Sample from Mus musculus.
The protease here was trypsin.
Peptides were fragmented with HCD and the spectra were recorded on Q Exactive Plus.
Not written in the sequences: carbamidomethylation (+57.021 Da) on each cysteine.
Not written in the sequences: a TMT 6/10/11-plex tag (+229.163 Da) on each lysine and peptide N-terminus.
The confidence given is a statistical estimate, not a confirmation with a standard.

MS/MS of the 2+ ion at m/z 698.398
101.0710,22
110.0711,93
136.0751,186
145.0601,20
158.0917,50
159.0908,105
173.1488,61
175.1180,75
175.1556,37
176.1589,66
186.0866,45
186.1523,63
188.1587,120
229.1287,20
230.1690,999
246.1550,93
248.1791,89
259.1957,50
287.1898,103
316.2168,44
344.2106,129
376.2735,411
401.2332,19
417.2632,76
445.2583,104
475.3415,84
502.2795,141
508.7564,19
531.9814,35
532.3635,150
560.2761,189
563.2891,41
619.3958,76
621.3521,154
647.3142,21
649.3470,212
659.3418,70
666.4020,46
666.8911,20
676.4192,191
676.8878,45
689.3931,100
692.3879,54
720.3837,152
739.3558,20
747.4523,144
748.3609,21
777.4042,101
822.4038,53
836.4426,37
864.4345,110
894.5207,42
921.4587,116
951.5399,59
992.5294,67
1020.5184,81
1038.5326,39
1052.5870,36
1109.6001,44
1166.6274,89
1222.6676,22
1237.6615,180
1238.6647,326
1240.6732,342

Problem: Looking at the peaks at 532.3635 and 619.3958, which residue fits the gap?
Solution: For a gap of 87.0323, the match is serine (S), with residue mass 87.0320.

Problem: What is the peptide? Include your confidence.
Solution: GGTGFAGSGVK [high, 99%]

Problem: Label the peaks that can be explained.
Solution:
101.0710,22 none
110.0711,93 none
136.0751,186 none
145.0601,20 int. GS
158.0917,50 none
159.0908,105 none
173.1488,61 none
175.1180,75 none
175.1556,37 none
176.1589,66 none
186.0866,45 none
186.1523,63 none
188.1587,120 none
229.1287,20 none
230.1690,999 tag ion
246.1550,93 none
248.1791,89 none
259.1957,50 a1
287.1898,103 b1
316.2168,44 a2
344.2106,129 b2
376.2735,411 y1
401.2332,19 none
417.2632,76 a3
445.2583,104 b3
475.3415,84 y2
502.2795,141 b4
508.7564,19 none
531.9814,35 none
532.3635,150 y3
560.2761,189 none
563.2891,41 none
619.3958,76 y4
621.3521,154 a5
647.3142,21 none
649.3470,212 b5
659.3418,70 none
666.4020,46 none
666.8911,20 none
676.4192,191 y5
676.8878,45 none
689.3931,100 prec-H2O 2+
692.3879,54 a6
720.3837,152 b6
739.3558,20 none
747.4523,144 y6
748.3609,21 none
777.4042,101 b7
822.4038,53 none
836.4426,37 a8
864.4345,110 b8
894.5207,42 y7
921.4587,116 b9
951.5399,59 y8
992.5294,67 a10
1020.5184,81 b10
1038.5326,39 none
1052.5870,36 y9
1109.6001,44 y10
1166.6274,89 none
1222.6676,22 none
1237.6615,180 none
1238.6647,326 none
1240.6732,342 none